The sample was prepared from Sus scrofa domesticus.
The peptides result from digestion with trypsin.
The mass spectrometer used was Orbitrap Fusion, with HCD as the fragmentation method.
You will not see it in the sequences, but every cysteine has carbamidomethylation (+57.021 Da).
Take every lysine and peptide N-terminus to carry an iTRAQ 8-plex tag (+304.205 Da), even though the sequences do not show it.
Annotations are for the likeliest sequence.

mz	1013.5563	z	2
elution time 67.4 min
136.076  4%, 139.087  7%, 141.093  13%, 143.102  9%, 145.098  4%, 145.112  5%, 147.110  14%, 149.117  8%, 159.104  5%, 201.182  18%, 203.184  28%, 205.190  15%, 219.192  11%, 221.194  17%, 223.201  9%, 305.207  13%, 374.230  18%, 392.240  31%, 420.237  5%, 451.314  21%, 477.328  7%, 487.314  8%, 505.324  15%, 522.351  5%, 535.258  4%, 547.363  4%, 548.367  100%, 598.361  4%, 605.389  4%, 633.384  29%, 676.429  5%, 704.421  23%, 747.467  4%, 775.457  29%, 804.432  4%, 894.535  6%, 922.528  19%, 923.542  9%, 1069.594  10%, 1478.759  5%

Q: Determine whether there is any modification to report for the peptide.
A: No modification to report.

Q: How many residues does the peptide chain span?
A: The peptide is 12 residues long.

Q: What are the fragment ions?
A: 451.314 [y1 +K], 548.367 [y2 +P], 392.240 [b1 +S], 505.324 [b2 +I], 633.384 [b3 +Q], 704.421 [b4 +A], 775.457 [b5 +A], 922.528 [b6 +F], 1069.594 [b7 +F], 1478.759 [b10 +FFD], 487.314 [b2-H2O], 477.328 [a2], 605.389 [a3], 676.429 [a4], 747.467 [a5], 894.535 [a6]

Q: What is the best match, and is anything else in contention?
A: SIQAAFFFFDPK
Certainty: confident

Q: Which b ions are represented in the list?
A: b1, b2, b3, b4, b5, b6, b7 and b10.

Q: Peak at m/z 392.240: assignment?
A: At m/z 392.240: b1, corresponding to the first residue (S), charge 1+.